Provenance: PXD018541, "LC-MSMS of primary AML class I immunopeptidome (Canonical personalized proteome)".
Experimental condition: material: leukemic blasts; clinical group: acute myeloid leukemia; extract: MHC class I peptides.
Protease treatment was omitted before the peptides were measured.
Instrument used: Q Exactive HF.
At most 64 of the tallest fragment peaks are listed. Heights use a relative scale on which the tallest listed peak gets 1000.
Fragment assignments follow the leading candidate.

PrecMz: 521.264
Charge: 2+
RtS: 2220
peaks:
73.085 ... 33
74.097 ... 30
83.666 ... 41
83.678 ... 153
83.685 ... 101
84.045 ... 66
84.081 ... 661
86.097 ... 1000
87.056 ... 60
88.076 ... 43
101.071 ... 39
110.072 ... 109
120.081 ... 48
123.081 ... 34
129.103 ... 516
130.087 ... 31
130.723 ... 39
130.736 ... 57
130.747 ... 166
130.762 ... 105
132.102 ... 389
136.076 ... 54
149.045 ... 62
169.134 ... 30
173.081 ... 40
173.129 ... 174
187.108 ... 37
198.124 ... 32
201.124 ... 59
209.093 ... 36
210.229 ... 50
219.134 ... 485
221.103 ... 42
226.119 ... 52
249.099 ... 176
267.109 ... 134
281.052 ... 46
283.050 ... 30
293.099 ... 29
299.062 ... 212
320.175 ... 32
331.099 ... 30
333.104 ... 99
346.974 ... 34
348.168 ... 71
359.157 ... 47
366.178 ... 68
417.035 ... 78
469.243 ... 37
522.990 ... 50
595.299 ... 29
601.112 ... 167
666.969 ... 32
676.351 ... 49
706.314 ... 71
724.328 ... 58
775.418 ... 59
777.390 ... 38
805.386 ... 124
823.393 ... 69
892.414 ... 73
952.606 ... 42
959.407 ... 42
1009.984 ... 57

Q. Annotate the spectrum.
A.
* 132.102 = y1 +I
* 219.134 = y2 +S
* 676.351 = y6
* 775.418 = y7 +V
* 267.109 = b2 +EH
* 366.178 = b3 +V
* 724.328 = b6 +KDD
* 823.393 = b7 +V
* 201.124 = y2-H2O
* 249.099 = b2-H2O
* 348.168 = b3-H2O
* 706.314 = b6-H2O
* 805.386 = b7-H2O
* 892.414 = b8-H2O
* 187.108 = internal-VS
* 359.157 = internal-KDD
* 84.045 = E-H2O immonium
* 84.081 = K-NH3 immonium
* 86.097 = L/I immonium
* 110.072 = H immonium

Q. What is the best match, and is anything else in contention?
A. EHVKDDVSI - almost certain, 99%

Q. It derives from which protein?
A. Bifunctional glutamate/proline--tRNA ligase (EPRS1, P07814), residues 22 to 30.

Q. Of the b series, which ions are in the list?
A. b2, b3, b6 and b7.

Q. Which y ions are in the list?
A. y1, y2, y6 and y7.